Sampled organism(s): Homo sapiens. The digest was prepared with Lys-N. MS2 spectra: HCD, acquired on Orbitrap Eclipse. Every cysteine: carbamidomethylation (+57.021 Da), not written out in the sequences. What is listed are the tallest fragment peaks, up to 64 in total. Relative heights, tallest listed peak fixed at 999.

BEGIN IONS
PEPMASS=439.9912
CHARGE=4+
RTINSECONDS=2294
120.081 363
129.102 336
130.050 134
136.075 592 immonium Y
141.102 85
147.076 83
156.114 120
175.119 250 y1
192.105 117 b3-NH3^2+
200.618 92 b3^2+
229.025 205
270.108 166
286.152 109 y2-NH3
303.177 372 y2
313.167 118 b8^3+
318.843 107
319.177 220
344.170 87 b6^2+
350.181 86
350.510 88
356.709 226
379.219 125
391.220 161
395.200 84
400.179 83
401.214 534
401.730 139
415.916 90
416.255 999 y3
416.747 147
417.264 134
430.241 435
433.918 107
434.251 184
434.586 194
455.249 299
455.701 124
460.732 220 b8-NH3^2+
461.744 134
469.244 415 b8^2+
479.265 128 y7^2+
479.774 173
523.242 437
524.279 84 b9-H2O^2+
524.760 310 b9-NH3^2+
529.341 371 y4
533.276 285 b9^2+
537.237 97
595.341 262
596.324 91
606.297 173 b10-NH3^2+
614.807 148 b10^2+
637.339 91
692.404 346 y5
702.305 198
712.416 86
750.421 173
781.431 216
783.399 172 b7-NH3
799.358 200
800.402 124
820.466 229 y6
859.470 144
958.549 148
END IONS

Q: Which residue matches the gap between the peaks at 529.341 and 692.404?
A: Peak-to-peak difference 163.063; matches tyrosine (Y), residue mass 163.063.

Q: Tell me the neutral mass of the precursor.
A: The m/z less the proton mass (1.00728), all multiplied by 4, is 1755.936 Da.

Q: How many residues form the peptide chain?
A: Peptide length = 14 residues.

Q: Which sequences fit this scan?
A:
#1 KRDAESIHQYLLQR, high